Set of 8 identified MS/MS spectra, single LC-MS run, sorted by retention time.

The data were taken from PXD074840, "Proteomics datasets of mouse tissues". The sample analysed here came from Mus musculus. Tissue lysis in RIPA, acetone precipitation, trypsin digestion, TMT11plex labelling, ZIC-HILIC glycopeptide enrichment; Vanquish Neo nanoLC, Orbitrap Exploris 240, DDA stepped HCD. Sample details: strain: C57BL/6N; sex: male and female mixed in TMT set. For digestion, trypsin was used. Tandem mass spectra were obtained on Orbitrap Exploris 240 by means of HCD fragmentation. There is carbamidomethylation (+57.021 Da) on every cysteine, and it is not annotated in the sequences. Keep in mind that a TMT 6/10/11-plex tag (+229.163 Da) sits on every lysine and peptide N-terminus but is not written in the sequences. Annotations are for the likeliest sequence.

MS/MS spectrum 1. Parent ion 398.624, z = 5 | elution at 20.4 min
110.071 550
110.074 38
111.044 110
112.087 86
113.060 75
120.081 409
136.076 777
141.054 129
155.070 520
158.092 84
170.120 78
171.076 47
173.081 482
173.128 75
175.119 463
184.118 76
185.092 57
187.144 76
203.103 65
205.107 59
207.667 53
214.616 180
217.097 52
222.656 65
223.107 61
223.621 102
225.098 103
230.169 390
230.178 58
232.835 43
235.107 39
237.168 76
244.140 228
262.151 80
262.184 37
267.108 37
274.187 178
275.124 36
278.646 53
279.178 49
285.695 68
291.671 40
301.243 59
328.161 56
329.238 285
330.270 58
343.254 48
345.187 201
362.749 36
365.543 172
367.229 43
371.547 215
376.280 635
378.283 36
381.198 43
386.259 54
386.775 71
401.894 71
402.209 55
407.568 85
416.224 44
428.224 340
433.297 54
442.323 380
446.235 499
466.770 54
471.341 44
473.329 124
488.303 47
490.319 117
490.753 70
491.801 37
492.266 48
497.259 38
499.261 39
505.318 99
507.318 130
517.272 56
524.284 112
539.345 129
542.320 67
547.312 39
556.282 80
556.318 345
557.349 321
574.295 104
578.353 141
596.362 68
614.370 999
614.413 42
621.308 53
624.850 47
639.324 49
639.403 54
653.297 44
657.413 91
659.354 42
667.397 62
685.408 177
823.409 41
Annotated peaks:
376.280,y(1)
507.318,y(2)
578.353,y(3)
367.229,b(1)
184.118,b(1)^2+
362.749,b(2)^2+
556.318,b(6)^2+
624.850,b(7)^2+
547.312,b(6)-H2O^2+
110.071,imm. H
136.076,imm. Y
230.169,whole tag
Putative IDs:
1. HKESGNHYAMK, probability 0.98
Modifications: only the fixed ones
Matched intensity: 23%
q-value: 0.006

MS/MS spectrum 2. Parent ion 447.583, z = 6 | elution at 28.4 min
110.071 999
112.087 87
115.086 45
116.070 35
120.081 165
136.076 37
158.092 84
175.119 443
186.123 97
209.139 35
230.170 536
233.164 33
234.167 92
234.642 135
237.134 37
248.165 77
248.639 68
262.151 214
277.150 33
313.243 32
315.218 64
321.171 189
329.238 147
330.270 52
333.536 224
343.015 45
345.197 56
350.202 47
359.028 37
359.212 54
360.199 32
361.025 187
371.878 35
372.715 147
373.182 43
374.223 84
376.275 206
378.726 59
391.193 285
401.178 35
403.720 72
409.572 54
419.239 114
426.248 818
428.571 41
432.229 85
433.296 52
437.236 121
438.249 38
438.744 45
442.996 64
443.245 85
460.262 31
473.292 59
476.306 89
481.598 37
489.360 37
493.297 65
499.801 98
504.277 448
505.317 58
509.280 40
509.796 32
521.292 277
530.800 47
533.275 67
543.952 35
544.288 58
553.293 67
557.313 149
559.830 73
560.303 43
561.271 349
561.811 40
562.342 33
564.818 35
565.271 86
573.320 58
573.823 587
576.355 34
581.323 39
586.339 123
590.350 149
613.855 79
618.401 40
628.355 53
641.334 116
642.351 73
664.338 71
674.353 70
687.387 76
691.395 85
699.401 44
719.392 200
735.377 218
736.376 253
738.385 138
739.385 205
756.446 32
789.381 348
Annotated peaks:
175.119,y(1)
315.218,y(3)^2+
530.800,y(7)^2+
581.323,y(8)^2+
509.280,y(12)^3+
359.212,b(1)
248.639,b(2)^2+
553.293,b(3)
277.150,b(3)^2+
403.720,b(6)^2+
460.262,b(7)^2+
509.796,b(8)^2+
158.092,y(1)-NH3
641.334,y(9)-NH3^2+
110.071,imm. H
112.087,imm. R-NH3
230.170,whole tag
Putative IDs:
1. EHGPVGLVHVGAHTNTTDKPR, probability 0.98
Modifications: only the fixed ones
Matched intensity: 23%
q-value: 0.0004

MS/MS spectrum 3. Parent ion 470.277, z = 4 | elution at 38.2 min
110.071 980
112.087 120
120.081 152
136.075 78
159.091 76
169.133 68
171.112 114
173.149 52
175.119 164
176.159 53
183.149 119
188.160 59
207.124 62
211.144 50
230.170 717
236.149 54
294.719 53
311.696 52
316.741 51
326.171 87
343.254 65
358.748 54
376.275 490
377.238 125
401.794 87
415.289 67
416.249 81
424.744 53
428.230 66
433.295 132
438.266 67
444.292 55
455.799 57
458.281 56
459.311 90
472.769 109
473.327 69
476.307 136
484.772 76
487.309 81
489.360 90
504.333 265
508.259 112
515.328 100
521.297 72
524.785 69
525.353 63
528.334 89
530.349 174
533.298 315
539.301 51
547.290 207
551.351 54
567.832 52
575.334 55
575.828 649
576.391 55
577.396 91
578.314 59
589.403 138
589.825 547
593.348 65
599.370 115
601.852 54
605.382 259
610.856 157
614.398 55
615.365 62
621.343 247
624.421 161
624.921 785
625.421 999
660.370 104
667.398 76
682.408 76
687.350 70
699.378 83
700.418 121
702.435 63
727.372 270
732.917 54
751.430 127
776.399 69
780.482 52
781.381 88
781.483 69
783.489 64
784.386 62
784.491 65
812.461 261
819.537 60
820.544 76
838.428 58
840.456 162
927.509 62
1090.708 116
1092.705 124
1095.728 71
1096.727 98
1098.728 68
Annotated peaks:
175.119,y(1)
428.230,y(7)^2+
484.772,y(8)^2+
533.298,y(9)^2+
343.254,b(1)
528.334,b(3)
599.370,b(4)
700.418,b(5)
838.428,y(7)-NH3
524.785,y(9)-NH3^2+
682.408,b(5)-H2O
112.087,imm. R-NH3
230.170,whole tag
Putative IDs:
1. IQGATIPINQARPNR, probability 0.90
Modifications: only the fixed ones
Matched intensity: 15%
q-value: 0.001

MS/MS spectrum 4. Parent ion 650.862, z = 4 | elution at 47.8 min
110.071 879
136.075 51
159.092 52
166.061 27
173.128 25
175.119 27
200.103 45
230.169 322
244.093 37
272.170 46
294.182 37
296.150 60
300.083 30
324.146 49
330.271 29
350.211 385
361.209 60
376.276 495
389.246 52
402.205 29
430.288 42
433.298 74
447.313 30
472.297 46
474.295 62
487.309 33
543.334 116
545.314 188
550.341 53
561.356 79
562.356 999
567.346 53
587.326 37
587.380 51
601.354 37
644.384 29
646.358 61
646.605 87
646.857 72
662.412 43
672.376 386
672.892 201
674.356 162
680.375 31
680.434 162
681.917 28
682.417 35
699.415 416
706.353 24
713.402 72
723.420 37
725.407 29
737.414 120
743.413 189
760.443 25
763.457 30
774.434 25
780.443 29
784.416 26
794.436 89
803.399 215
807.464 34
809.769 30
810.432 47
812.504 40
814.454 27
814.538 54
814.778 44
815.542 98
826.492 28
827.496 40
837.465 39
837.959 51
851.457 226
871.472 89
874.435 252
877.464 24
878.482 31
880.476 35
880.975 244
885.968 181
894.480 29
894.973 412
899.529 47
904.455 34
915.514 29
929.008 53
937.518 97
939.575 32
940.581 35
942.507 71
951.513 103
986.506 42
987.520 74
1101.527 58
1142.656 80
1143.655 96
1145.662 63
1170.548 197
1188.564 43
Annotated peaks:
376.276,y(1)
562.356,y(2)
699.415,y(3)
350.211,y(3)^2+
812.504,y(4)
899.529,y(5)
807.464,y(9)^2+
430.288,b(2)
545.314,b(3)
674.356,b(4)
803.399,b(5)
874.435,b(6)
987.520,b(7)
672.892,b(8)^2+
737.414,b(9)^2+
794.436,b(10)^2+
851.457,b(11)^2+
894.973,b(12)^2+
951.513,b(13)^2+
885.968,b(12)-H2O^2+
942.507,b(13)-H2O^2+
646.358,parent-H2O^4+
646.605,parent-NH3^4+
244.093,int(EN)
296.150,int(HW-CO)
324.146,int(HW)
487.309,int(KE)
601.354,int(KEN)
110.071,imm. H
159.092,imm. W
230.169,whole tag
646.857,parent-NH3^4+ M+1
Putative IDs:
1. SLDEEAIKENNSIHWK, probability 0.99
Modifications: only the fixed ones
Matched intensity: 62%
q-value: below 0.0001

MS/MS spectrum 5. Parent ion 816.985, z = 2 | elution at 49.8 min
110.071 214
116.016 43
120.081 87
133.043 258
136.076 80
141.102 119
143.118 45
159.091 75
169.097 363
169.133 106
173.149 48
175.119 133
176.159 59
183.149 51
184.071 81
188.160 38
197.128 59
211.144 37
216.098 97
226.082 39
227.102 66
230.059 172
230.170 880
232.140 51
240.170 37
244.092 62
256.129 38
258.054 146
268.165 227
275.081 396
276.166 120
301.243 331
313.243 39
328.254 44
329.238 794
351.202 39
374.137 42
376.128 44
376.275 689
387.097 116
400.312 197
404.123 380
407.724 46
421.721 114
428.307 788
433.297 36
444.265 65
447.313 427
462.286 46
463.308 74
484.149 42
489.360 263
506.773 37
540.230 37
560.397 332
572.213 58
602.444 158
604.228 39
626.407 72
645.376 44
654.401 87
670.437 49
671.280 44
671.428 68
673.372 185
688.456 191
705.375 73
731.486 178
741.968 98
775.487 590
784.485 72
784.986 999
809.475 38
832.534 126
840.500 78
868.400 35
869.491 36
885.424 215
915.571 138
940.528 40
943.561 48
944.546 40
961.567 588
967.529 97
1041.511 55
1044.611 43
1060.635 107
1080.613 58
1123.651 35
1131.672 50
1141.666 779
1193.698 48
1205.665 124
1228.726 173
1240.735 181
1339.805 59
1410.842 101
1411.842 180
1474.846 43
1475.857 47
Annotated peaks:
376.275,y(1)
489.360,y(2)
602.444,y(3)
731.486,y(4)
832.534,y(5)
1205.665,y(8)
329.238,b(1)
428.307,b(2)
654.401,b(4)
915.571,y(6)-CH4SO
961.567,y(6)-H2O
1044.611,y(7)-CH4SO
1141.666,y(8)-CH4SO
1240.735,y(9)-CH4SO
967.529,b(7)-CH4SO
1080.613,b(8)-CH4SO
1193.698,b(9)-CH4SO
301.243,a(1)
400.312,a(2)
626.407,a(4)
784.986,parent-CH4SO^2+
374.137,int(PEM(ox))
604.228,int(PEM(ox)TE)
230.170,whole tag
Putative IDs:
1. VVPEM(ox)TEILK, probability 0.99
Modifications: oxidation on M5
Matched intensity: 49%
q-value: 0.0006

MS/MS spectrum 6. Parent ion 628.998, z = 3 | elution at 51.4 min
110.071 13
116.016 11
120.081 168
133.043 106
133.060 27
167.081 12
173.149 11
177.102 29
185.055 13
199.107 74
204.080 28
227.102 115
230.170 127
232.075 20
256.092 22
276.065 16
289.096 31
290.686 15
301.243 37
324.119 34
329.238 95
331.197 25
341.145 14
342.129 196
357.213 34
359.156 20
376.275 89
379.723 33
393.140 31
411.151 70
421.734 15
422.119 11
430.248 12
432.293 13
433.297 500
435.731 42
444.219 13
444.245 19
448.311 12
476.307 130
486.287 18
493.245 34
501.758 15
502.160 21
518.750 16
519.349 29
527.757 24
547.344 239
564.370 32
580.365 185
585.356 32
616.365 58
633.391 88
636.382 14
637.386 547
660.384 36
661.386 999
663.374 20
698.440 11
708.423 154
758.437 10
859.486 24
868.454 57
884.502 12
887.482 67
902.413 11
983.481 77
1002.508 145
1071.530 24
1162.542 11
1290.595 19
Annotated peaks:
444.219,y(4)
902.413,y(8)
486.287,b(3)
585.356,b(4)
698.440,b(5)
884.502,b(7)
983.481,y(9)-H2O
133.043,imm. C(cam)
230.170,whole tag
Putative IDs:
1. AANVLEGVCGLQPGDR, probability 0.90
Modifications: only the fixed ones
Matched intensity: 8%
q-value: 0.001

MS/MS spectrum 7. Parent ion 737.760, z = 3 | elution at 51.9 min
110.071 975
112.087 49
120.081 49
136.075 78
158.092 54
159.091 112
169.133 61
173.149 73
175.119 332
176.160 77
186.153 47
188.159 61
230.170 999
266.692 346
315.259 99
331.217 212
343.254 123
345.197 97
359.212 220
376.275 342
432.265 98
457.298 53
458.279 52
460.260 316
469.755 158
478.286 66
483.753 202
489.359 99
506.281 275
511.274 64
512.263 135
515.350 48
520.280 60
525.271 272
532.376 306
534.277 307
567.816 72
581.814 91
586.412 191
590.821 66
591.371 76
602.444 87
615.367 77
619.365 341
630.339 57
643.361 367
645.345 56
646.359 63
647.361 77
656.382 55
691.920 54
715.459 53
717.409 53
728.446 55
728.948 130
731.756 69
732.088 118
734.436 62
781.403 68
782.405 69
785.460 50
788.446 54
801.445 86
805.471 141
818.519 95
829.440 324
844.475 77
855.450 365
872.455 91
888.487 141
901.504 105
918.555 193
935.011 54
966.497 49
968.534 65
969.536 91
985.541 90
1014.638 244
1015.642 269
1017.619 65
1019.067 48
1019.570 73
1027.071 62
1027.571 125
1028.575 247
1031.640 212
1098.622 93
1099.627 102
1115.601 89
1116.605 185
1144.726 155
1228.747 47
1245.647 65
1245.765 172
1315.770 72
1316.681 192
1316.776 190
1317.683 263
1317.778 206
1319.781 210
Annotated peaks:
175.119,y(1)
532.376,y(2)
266.692,y(2)^2+
734.436,y(4)
805.471,y(5)
918.555,y(6)
1031.640,y(7)
1144.726,y(8)
1245.765,y(9)
691.920,y(10)^2+
935.011,y(14)^2+
343.254,b(1)
457.298,b(2)
643.361,b(4)
829.440,b(5)
966.497,b(6)
483.753,b(6)^2+
534.277,b(7)^2+
590.821,b(8)^2+
647.361,b(9)^2+
158.092,y(1)-NH3
515.350,y(2)-NH3
717.409,y(4)-NH3
788.446,y(5)-NH3
1228.747,y(9)-NH3
525.271,b(7)-H2O^2+
581.814,b(8)-H2O^2+
315.259,a(1)
615.367,a(4)
801.445,a(5)
731.756,parent-H2O^3+
732.088,parent-NH3^3+
110.071,imm. H
112.087,imm. R-NH3
159.091,imm. W
230.170,whole tag
Putative IDs:
1. INGEWHTIILASDKR, probability 0.99
Modifications: only the fixed ones
Matched intensity: 46%
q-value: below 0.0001

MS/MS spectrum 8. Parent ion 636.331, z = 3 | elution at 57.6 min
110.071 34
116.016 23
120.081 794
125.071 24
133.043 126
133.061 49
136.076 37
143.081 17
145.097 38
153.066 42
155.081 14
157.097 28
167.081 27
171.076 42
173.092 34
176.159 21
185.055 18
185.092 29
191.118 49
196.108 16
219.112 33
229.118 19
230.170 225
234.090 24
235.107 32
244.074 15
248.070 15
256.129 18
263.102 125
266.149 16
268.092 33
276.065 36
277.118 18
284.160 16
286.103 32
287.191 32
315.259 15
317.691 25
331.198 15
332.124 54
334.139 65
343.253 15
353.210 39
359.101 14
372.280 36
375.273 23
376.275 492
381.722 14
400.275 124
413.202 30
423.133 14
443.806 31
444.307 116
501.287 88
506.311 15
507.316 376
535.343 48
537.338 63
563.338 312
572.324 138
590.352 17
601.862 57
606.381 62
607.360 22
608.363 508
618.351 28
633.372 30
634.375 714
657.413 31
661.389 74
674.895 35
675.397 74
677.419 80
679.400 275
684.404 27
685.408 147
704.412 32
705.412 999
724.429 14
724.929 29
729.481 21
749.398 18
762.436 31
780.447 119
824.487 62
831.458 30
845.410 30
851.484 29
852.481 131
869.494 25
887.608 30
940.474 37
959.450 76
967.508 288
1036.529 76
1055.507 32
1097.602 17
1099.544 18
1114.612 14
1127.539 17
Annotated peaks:
376.275,y(1)
507.316,y(2)
608.363,y(3)
679.400,y(4)
780.447,y(5)
940.474,y(6)
1055.507,y(7)
287.191,b(1)
400.275,b(2)
563.338,b(3)
634.375,b(4)
705.412,b(5)
852.481,b(6)
967.508,b(7)
1127.539,b(8)
590.352,y(3)-H2O
661.389,y(4)-H2O
331.198,y(4)-H2O^2+
762.436,y(5)-H2O
381.722,y(5)-H2O^2+
372.280,a(2)
535.343,a(3)
606.381,a(4)
677.419,a(5)
824.487,a(6)
1099.544,a(8)
143.081,int(AA)
145.097,int(TA-CO)
155.081,int(TA-H2O)
173.092,int(TA)
191.118,int(AF-CO)
219.112,int(AF)
235.107,int(YA)
248.070,int(DC-CO)
263.102,int(FD)
276.065,int(DC)
334.139,int(AFD)
423.133,int(FDC)
120.081,imm. F
133.043,imm. C(cam)
136.076,imm. Y
230.170,whole tag
Putative IDs:
1. GLYAAFDCTATMK, probability 0.99
Modifications: only the fixed ones
Matched intensity: 76%
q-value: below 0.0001
Probably mixed in: VGDAIPSVEVFEGEPGKK (4+), giving b(3) 501.287, b(4) 572.324, b(5) 685.408, b(7) 869.494, y(4) 887.608, b(9) 1097.602